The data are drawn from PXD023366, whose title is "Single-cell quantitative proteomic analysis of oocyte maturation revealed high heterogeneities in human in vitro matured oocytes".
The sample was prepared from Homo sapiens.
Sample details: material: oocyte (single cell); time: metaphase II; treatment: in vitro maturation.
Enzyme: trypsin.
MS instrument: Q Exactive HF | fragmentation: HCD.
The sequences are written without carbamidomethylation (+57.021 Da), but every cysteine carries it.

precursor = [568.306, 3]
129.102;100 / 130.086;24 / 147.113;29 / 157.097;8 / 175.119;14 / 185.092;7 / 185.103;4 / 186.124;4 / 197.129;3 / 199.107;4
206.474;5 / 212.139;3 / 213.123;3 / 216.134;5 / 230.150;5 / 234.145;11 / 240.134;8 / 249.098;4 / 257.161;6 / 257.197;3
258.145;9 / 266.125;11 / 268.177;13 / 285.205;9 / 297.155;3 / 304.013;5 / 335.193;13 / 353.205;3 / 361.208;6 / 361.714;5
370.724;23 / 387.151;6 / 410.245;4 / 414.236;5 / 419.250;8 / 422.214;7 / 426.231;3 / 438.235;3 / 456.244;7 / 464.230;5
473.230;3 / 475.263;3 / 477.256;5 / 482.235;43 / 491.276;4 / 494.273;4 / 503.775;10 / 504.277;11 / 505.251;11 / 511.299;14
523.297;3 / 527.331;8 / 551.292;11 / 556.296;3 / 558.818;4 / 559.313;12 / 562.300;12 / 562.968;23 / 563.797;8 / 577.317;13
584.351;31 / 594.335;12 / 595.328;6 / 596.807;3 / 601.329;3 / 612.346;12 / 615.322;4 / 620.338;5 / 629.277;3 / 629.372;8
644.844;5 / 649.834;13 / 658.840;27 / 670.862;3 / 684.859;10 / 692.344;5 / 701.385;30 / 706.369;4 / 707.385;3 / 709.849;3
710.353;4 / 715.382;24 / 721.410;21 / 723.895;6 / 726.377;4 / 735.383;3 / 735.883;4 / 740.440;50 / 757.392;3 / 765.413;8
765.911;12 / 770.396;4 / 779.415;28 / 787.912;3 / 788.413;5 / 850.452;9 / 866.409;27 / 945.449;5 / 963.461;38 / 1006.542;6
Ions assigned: 147.11 -> y1 +K, 234.15 -> y2 +S, 335.19 -> y3 +T, 464.23 -> y4 +E, 577.32 -> y5 +L, 692.34 -> y6 +D, 866.41 -> y8 +SS, 963.46 -> y9 +P, 482.24 -> y9^2+, 596.81 -> y11^2+ +TK, 709.85 -> y13^2+ +PE, 285.21 -> b2 +KR, 511.30 -> b4 +PE, 612.35 -> b5 +T, 740.44 -> b6 +K, 370.72 -> b6^2+, 419.25 -> b7^2+ +P, 563.80 -> b10^2+ +SSD, 620.34 -> b11^2+ +L, 684.86 -> b12^2+ +E, 735.38 -> b13^2+ +T, 129.10 -> y1-H2O, 130.09 -> y1-NH3, 216.13 -> y2-H2O, 559.31 -> y5-H2O, 945.45 -> y9-H2O, 473.23 -> y9-H2O^2+, 268.18 -> b2-NH3, 494.27 -> b4-NH3, 594.34 -> b5-H2O, 410.25 -> b7-H2O^2+, 726.38 -> b13-H2O^2+, 584.35 -> a5, 562.30 -> prec-H2O^3+, 157.10 -> internal-PS-CO, 185.09 -> internal-PS, 212.14 -> internal-TK-H2O, 230.15 -> internal-TK, 387.15 -> internal-PSSD, 414.24 -> internal-TKPS, 456.24 -> internal-PETK, 629.28 -> internal-PSSDLE, 710.35 -> y13^2+ iso1, 735.88 -> b13^2+ iso1
Peptide: KRPETKPSSDLETSK
Confidence: 99%
Chemical formula: C71H123N21O27
Monoisotopic mass: 1701.8897 Da
Explained intensity: 58%
Backbone bonds with an ion: 11 of 14